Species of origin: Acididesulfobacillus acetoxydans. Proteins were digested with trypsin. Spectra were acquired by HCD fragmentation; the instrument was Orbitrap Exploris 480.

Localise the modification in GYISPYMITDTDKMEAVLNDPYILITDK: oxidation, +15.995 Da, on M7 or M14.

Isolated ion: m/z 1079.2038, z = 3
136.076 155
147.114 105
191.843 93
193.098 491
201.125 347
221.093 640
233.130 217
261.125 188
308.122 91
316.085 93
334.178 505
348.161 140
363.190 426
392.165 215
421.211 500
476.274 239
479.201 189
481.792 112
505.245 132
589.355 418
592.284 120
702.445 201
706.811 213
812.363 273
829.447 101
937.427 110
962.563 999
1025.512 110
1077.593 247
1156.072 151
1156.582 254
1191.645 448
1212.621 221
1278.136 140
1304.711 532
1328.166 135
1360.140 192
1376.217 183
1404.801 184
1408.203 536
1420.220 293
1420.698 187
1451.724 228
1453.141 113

Looking at b7 at 812.363, y20++ at 1156.072 and y21++ at 1212.621, the match is with M14, not with M7. Site = M14; peptide = GYISPYMITDTDKM[Oxidation]EAVLNDPYILITDK.

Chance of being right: 99%
What each peak is: 136.076 is Imm-Y, 147.114 is y1, 193.098 is a2, 201.125 is int IS, 221.093 is b2, 233.130 is int PY-CO, 261.125 is int PY, 334.178 is b3, 363.190 is y3, 392.165 is int PYM, 421.211 is b4, 476.274 is y4, 479.201 is int SPYM, 589.355 is y5, 702.445 is y6, 812.363 is b7, 962.563 is y8, 1077.593 is y9, 1156.072 is y20++, 1156.582 is y20++ 13C, 1191.645 is y10, 1212.621 is y21++, 1278.136 is y22++, 1304.711 is y11, 1408.203 is y24++, 1451.724 is y25++